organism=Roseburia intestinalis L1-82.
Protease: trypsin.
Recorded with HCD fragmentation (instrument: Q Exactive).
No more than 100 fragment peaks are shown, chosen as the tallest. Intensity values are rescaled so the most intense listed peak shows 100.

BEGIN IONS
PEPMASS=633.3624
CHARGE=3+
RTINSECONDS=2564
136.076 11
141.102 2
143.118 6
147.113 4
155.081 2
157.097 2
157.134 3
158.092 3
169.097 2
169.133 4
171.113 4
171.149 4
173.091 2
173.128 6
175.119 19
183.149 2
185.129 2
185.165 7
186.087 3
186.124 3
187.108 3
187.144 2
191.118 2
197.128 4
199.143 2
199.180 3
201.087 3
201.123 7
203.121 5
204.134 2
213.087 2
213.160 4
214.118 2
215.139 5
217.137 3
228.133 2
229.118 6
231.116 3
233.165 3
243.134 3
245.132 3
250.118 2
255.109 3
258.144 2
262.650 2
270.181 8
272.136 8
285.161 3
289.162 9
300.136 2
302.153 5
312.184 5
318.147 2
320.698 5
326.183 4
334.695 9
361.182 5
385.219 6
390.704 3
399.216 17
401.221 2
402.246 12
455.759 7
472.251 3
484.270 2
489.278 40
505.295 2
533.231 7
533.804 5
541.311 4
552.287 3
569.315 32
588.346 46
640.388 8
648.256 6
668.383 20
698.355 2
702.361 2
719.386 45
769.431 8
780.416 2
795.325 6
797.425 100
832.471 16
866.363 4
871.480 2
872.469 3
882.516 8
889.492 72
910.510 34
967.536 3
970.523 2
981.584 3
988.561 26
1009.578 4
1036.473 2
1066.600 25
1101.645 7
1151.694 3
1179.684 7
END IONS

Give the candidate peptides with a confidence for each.
1. VRGAANVEIVGLMVSLNR	0.99

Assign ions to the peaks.
int(GL-28) 143.118; int(VG) 157.097; y1-17 158.092; int(VS-18) 169.097; int(GL) 171.113; int(SL-28) 173.128; y1 175.119; int(IV-28) 185.165; int(AN) 186.087; int(NV-28) 186.124; int(VS) 187.108; int(SL) 201.123; int(MV-28) 203.121; int(IV) 213.160; int(NV) 214.118; int(EI-28) 215.139; int(LM-28) 217.137; int(LN) 228.133; int(VE) 229.118; int(MV) 231.116; int(EI) 243.134; int(LM) 245.132; int(IVG) 270.181; y2-17 272.136; b6^2+ 285.161; y2 289.162; int(MVS-18) 300.136; int(GLM) 302.153; int(MVS) 318.147; b7-17^2+ 326.183; b7^2+ 334.695; y3-17 385.219; b8-17^2+ 390.704; b8^2+ 399.216; int(VGLM) 401.221; y3 402.246; b9^2+ 455.759; y4-17 472.251; y4 489.278; b10^2+ 505.295; b11^2+ 533.804; b6-17 552.287; b6 569.315; y5 588.346; a7 640.388; b7 668.383; y6-17 702.361; y6 719.386; a8 769.431; b8 797.425; y7 832.471; y8-18 871.480; y8-17 872.469; a9 882.516; y8 889.492; b9 910.510; a10 981.584; y9 988.561; b10 1009.578; b11 1066.600; y10 1101.645; a12 1151.694; b12 1179.684

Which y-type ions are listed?
y1, y2, y3, y4, y5, y6, y7, y8, y9 and y10.

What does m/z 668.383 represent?
m/z 668.383 = b7; the first 7 residues (VRGAANV), charge 1+.